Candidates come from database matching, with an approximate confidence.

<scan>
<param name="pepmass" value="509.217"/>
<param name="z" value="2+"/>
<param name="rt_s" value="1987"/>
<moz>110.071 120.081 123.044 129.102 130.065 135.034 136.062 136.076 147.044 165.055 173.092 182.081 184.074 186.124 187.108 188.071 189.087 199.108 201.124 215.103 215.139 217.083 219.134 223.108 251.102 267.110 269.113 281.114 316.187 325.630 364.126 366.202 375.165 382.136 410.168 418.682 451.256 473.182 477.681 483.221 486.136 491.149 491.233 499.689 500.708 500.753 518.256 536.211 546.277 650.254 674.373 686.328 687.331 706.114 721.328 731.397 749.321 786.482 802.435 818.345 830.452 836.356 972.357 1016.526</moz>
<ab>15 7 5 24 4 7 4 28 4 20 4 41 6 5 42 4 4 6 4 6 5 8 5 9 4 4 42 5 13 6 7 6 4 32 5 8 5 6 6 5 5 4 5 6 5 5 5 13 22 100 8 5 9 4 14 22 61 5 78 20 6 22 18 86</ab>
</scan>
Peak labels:
- y(1) +Y, 182.081
- y(2) +S, 269.113
- b(2) +HE, 267.110
- b(3) +D, 382.136
- b(5) +PG, 536.211
- b(6) +N, 650.254
- b(6)^2, 325.630
- b(7) +V, 749.321
- b(7)^2, 375.165
- b(8) +S, 836.356
- b(8)^2, 418.682
- y(2)-H2O, 251.102
- b(3)-H2O, 364.126
- b(8)-H2O, 818.345
- b(8)-NH3^2, 410.168
- a(7), 721.328
- p-NH3^2, 500.708
- internal VS, 187.108
- imm(H), 110.071
- imm(Y), 136.076
Ranking:
1. HEDPGNVSY, 0.99
Modifications: none | Molecular formula: C43H60N12O17 | Theoretical neutral mass: 1016.4199 Da | Protein: 26S proteasome regulatory subunit 10B (PSMC6, P62333) | Residues: 124-132 | Organism: Homo sapiens | Measured neutral mass: 1016.419 Da | Order not shown by the fragments: H1-E2, P4-G5
Likely also present: DVAGKANRW (2+, m/z 508.77): b(2) 215.103, y(4) 546.277, y(5) 674.373, y(6) 731.397, y(7) 802.435

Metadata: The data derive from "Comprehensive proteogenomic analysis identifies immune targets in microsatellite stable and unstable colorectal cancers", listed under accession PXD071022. The origin of the sample is Homo sapiens. The sample: material: primary tumor tissue (large intestine); clinical group: colorectal adenocarcinoma; extract: HLA class I peptides (W6/32 immunoprecipitation). Enzyme field: none; sample not digested. Instrument: Orbitrap Ascend.